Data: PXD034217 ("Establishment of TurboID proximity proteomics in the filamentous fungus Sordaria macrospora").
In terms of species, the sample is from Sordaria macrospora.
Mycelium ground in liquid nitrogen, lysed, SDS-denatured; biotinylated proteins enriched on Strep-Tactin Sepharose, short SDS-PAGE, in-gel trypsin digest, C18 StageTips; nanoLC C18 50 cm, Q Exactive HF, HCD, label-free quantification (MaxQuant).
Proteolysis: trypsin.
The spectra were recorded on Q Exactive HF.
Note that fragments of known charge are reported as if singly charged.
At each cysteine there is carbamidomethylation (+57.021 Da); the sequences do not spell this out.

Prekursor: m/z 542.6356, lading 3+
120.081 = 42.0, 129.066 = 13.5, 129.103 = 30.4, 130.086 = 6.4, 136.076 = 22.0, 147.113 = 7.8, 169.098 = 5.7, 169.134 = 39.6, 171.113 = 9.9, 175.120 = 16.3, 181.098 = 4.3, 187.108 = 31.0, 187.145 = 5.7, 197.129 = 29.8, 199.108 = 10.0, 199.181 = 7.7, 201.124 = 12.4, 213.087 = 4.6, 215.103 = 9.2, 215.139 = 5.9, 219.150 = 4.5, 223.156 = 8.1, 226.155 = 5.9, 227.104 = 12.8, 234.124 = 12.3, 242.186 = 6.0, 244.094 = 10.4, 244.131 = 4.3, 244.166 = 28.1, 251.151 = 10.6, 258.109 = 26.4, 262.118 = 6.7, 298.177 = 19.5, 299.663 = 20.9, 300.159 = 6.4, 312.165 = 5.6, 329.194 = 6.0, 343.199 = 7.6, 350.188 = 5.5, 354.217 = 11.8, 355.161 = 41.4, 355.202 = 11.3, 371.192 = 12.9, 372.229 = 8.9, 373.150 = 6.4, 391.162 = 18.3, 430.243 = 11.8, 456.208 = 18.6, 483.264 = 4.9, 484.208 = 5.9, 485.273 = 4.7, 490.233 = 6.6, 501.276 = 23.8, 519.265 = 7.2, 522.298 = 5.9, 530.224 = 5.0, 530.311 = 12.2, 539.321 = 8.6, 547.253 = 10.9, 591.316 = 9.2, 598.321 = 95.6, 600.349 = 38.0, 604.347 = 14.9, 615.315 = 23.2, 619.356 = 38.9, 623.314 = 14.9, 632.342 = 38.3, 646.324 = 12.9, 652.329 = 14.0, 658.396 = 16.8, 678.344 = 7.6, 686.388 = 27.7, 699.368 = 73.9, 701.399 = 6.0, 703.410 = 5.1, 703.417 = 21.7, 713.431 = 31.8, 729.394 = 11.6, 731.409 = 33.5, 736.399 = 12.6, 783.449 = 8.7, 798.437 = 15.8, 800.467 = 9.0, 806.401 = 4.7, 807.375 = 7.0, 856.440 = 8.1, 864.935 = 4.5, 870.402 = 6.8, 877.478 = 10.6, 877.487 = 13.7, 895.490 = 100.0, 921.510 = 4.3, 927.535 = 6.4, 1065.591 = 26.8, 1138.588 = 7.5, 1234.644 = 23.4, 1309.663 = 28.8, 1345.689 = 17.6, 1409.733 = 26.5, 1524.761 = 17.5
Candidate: LKENFVPVTPEQPK, probability 0.99
PTMs: none | Elemental formula: C75H120N18O22 | Theoretical neutral mass: 1624.8825 Da | Error: +1.5 ppm | Matched intensity: 45% | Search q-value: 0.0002 | Measured neutral mass: 1624.885 Da | Residues whose order the peaks leave open: L1-K2, E3-N4, P10-E11
Explained peaks: y1 +K 147.113, y2 +P 244.166, y3 +Q 372.229, y5 +PE 598.321, y5++ 299.663, y6 +T 699.368, y6++ 350.188, y7 +V 798.437, y8 +P 895.490, b2 +LK 242.186, b4 +EN 485.273, b5 +F 632.342, b6 +V 731.409, b8 +PV 927.535, y1-H2O 129.103, y1-NH3 130.086, y2-H2O 226.155, y3-H2O 354.217, y3-NH3 355.202, y8-H2O 877.478, b5-NH3 615.315, a5 604.347, a6 703.417, int PVT 298.177, int PEQ 355.161, int ENF-H2O 373.150, int ENF 391.162, int TPEQ 456.208, int ENFV 490.233, int PVTPEQ 652.329, immonium F 120.081